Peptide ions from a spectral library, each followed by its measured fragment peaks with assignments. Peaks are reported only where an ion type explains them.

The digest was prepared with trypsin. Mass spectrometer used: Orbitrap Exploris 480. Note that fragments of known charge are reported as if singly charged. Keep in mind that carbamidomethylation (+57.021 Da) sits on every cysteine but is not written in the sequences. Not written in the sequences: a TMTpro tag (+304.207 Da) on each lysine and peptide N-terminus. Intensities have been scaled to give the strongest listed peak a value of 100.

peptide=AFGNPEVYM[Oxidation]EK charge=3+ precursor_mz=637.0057
120.080 20 F immonium
136.075 46 Y immonium
305.214 20 whole tag
348.255 5 a1
376.250 9 b1
451.319 47 y1
523.318 8 b2
580.361 18 y2
663.397 6 y3-64
694.381 100 b4
826.462 15 y4-64
903.454 10 b6-17
920.477 9 b6
Reliability: 99%

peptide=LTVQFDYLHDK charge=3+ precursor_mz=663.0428
110.071 56 H immonium
120.080 17 F immonium
136.075 42 Y immonium
251.149 4 int LH
253.092 8 int HD
263.102 7 int FD
305.213 11 whole tag
366.175 2 int LHD
390.302 5 a1
391.159 7 int QFD
414.213 3 int YLH
418.297 20 b1
451.319 41 y1
501.334 7 b2-18
519.344 40 b2
566.345 57 y2
590.417 3 a3
600.402 8 b3-18
618.413 46 b3
676.848 2 y8-17^2
703.404 100 y3
718.475 2 a4
746.471 38 b4
768.903 2 b10^2
816.487 14 y4
893.538 5 b5
979.550 6 y5
991.543 2 b6-17
1008.565 63 b6
1094.575 5 y6
1143.631 7 a7
1171.628 22 b7
1241.647 5 y7
1284.711 9 b8
1369.703 3 y8
1987.115 24 parent
Reliability: 99%

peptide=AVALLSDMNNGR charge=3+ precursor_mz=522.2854
158.092 5 y1-17
175.119 7 y1
305.213 28 whole tag
348.255 9 a1
376.251 29 b1
460.225 8 y4
475.318 39 b2
546.356 100 b3
591.264 27 y5
631.445 2 a4
659.439 50 b4
706.292 11 y6
793.324 17 y7
906.411 2 y8
Reliability: 99%

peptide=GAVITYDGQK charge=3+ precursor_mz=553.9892
136.075 70 Y immonium
171.112 3 int AV
186.087 4 int GQ
237.123 16 int TY-28
251.102 3 int YD-28
265.118 4 int TY
279.097 6 int YD
281.679 4 y2-17^2
305.214 25 whole tag
362.235 5 b1
380.144 3 int TYD
433.272 30 b2
451.319 87 y1
504.346 11 a3
532.341 100 b3
562.352 6 y2-17
579.376 4 y2
619.374 4 y3-17
636.398 21 y3
645.424 37 b4
728.462 12 b5-18
733.412 3 y4-18
746.471 12 b5
751.424 21 y4
Reliability: 99%

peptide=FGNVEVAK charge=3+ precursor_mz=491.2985
120.080 22 F immonium
305.213 50 whole tag
451.319 55 y1
452.281 16 b1
509.303 15 b2
522.356 61 y2
595.350 9 a3
621.424 19 y3
623.346 100 b3
694.421 11 a4
722.413 30 b4
851.456 32 b5
1471.879 65 parent
Reliability: 99%

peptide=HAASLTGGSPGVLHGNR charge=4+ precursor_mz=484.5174
110.071 31 H immonium
145.060 9 int GS
155.081 15 int PG
159.076 12 int AS
175.119 15 y1
216.097 10 int TGG
221.640 72 b1^2
242.123 6 y4^2
254.149 14 int PGV
305.213 48 whole tag
336.192 33 b4^2
346.182 17 y3
376.711 6 y7^2
414.277 8 a1
442.272 76 b1
466.213 8 y4-17
513.309 92 b2
543.793 6 b9^2
584.346 59 b3
596.324 45 y5
653.367 55 b4-18
671.379 9 b4
695.397 6 y6
849.467 100 y8
1050.532 16 y11
Reliability: 99%